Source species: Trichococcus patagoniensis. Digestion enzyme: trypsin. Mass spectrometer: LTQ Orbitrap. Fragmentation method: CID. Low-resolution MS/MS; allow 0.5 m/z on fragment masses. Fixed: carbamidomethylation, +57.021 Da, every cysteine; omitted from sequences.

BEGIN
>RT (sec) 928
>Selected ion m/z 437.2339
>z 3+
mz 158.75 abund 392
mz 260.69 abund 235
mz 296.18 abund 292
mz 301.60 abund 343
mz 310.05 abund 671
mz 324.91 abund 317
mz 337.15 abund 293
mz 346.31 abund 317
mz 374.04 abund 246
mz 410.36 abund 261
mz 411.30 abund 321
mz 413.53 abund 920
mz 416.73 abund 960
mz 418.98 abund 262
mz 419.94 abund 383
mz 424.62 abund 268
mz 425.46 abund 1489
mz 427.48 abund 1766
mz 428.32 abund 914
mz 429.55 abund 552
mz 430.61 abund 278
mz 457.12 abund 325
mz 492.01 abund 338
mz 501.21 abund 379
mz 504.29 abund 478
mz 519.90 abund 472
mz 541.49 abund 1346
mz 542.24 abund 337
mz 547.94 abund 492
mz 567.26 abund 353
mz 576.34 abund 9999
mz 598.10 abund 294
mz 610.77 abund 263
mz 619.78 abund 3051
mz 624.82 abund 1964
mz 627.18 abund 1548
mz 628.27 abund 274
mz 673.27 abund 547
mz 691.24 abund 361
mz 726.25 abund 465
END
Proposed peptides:
  ASGSNQSAHLPLK (0.98)
Modified residues: none
Formula: C55H92N18O19
Mass error: +1.0 ppm
Explained intensity: 43%
Bonds covered: 4 of 12
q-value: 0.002
From protein: Protein translocase subunit SecY (secY, A0A2T5IP83)
Location: 249-261
Organism: Trichococcus patagoniensis
Precursor neutral mass: 1308.680 Da
Order not fixed by the main ion series: N5-K13
Interpreted peaks: 576.34 -> y11++, 619.78 -> y12++, 413.53 -> y12+++, 547.94 -> y10++, 504.29 -> y9++